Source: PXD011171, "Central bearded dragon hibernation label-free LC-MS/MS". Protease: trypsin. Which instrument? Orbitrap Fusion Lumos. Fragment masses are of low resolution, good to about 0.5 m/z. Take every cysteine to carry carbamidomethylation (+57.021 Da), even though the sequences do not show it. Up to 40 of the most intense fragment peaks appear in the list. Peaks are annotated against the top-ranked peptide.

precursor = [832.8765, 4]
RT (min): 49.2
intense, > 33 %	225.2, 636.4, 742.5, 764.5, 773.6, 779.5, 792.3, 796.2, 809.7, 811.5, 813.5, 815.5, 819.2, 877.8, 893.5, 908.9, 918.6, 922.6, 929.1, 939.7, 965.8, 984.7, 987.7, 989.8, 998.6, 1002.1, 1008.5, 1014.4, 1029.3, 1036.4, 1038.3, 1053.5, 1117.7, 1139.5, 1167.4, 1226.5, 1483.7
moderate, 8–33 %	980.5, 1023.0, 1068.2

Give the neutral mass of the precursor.
A neutral mass of 3327.477 Da follows from (m/z − 1.00728) × 4.

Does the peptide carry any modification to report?
No.

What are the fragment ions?
225.2	b2
636.4	y5
742.5	y12++
764.5	y6
893.5	y7
989.8	y24+++
1008.5	y8
1053.5	y17++
1117.7	y18++
1139.5	y9
1167.4	y19++
1226.5	y10
1483.7	y12

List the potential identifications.
SHHAIYTWVKDDKTYPCSMDEQSCTLR
Probability: 99%
Competing matches: -

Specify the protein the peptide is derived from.
Semaphorin-7A-like isoform X1 (LOC110081495, A0A6J0U1X4), residues 550 to 576.

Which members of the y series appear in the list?
y5, y6, y7, y8, y9, y10, y12, y17, y18, y19 and y24.

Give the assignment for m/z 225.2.
The ion observed at m/z 225.2 is b2. It represents the first 2 residues (SH), charge 1+.

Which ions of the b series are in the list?
b2.